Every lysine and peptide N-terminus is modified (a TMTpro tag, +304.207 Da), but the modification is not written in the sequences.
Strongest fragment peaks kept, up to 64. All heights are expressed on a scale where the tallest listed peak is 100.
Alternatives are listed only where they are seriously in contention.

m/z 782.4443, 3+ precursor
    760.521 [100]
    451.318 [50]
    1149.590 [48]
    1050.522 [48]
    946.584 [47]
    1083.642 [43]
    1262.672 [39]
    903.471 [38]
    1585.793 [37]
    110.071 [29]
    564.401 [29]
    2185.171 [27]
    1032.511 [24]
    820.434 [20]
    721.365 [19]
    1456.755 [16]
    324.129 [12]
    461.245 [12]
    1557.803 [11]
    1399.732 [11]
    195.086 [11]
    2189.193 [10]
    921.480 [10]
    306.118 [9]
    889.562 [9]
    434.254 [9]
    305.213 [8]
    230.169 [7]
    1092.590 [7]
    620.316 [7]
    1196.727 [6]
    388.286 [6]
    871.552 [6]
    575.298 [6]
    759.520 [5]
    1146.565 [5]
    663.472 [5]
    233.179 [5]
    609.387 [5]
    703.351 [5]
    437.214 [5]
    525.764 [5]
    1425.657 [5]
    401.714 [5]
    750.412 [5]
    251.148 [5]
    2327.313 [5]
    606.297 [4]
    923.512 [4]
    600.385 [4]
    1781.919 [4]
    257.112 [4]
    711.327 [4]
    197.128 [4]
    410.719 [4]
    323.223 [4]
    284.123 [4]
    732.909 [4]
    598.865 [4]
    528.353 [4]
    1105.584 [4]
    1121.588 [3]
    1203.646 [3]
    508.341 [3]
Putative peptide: EGETVTEVIHGEPVIK - near certain, 99%
Calculated mass: 2344.3135 Da; Mass error: -1.0 ppm; Cleavages seen: 14 of 15; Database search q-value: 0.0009; Protein: Periostin (Postn, Q62009); Residues: 718-733; Taxon: Mus musculus; Observed mass: 2344.311 Da; Residues whose order the peaks leave open: G2-E3
Annotated peaks:
760.521 y_4
451.318 y_1
1149.590 b_8
1050.522 b_7
946.584 y_6
1083.642 y_7
1262.672 b_9
903.471 b_6-H2O
1585.793 b_12
110.071 immonium H
564.401 y_2
1032.511 b_7-H2O
820.434 b_5
721.365 b_4
1456.755 b_11
324.129 HGE internal
1557.803 a_12
1399.732 b_10
195.086 HG internal
921.480 b_6
306.118 HGE-H2O internal
889.562 y_5
434.254 b_1
305.213 cleaved tag
620.316 b_3
1196.727 y_8
871.552 y_5-H2O
663.472 y_3
703.351 b_4-H2O
437.214 IHGE internal
251.148 IH internal
1781.919 b_14
197.128 PV internal
284.123 GEP internal
598.865 y_8++
1121.588 a_8

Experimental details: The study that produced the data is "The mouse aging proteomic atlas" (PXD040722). Organism(s): Mus musculus. The proteins had been digested by trypsin. Instrument for these spectra: Orbitrap Fusion Lumos.